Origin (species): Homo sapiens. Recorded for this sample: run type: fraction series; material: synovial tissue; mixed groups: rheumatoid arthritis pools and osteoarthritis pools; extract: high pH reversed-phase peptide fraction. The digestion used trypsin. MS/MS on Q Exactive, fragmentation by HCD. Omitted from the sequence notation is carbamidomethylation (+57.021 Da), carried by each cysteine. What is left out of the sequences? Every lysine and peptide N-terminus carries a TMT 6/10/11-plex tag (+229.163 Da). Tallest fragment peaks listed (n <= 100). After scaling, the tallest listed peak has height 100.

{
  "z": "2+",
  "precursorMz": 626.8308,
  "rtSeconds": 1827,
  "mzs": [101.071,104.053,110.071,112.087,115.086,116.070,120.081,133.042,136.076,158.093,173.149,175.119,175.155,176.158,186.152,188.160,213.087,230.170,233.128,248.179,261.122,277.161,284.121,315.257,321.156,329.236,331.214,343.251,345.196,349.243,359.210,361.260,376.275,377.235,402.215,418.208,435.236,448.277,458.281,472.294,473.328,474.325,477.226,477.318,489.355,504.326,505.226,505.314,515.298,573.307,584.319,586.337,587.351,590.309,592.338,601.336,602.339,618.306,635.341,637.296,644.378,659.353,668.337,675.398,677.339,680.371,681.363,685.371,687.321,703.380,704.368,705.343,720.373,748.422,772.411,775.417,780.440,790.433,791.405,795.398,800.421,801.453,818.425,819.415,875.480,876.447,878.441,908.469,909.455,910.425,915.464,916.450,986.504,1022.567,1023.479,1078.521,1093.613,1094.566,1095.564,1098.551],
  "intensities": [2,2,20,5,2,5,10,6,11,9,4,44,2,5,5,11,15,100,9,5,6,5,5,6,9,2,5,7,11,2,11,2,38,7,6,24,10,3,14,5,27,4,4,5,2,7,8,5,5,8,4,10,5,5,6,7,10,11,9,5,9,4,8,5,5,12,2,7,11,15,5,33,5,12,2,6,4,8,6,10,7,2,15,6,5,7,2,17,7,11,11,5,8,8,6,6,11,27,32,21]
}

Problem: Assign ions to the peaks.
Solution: 175.119 is y1+; 435.236 is y3+; 635.341 is y5+; 748.422 is y6+; 908.469 is y7+; 345.196 is b1+; 505.226 is b2+; 618.306 is b3+; 705.343 is b4+; 818.425 is b5+; 915.464 is b6+; 158.093 is y1-NH3+; 321.156 is y2-NH3+; 418.208 is y3-NH3+; 687.321 is b4-H2O+; 800.421 is b5-H2O+; 477.226 is a2+; 590.309 is a3+; 790.433 is a5+; 112.087 is R-NH3 immonium; 133.042 is C(cam) immonium; 136.076 is Y immonium; 230.170 is intact tag

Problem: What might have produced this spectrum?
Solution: DCLSIPYR
ID confidence: almost certain, 99%
Other candidates: none close